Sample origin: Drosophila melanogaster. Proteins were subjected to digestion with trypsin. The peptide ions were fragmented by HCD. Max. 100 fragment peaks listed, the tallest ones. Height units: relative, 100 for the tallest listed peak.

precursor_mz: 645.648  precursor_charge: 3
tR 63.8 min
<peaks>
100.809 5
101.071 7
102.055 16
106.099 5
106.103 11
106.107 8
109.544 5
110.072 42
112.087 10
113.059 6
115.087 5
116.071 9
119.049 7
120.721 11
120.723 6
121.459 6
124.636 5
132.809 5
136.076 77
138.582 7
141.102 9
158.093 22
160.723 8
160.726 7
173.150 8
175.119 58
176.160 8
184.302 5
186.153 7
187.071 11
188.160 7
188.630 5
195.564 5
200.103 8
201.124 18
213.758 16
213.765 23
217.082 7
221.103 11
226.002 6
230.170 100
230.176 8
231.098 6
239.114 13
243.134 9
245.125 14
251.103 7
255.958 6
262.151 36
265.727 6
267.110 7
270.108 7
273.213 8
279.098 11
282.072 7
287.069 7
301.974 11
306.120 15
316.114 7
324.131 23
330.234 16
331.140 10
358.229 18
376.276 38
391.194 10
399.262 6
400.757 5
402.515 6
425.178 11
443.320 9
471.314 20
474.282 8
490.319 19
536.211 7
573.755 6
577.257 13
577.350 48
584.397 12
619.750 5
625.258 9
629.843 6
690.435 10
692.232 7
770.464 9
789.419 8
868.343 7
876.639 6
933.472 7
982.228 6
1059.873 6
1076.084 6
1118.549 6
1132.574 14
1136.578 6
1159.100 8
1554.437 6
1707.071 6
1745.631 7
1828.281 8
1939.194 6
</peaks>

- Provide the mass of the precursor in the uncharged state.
  Mass (neutral) 1933.922 Da, computed as (m/z − 1.00728) × 3.

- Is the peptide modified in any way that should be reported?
  Reportable modification: yes; a TMT 6/10/11-plex tag on K16.

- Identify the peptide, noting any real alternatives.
  GEHTEAEGGVYDISNK[TMT6plex]
Estimated confidence: 99%

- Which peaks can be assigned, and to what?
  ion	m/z
y_1	376.276
y_2	490.319
y_3	577.350
y_4	690.435
b_2	187.071
b_3	324.131
b_4	425.178
b_6	625.258
b_9	868.343
b_3-18	306.120
b_5-18	536.211
imm(E)	102.055
imm(H)	110.072
imm(Y)	136.076
whole tag	230.170

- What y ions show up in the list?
  y1, y2, y3 and y4.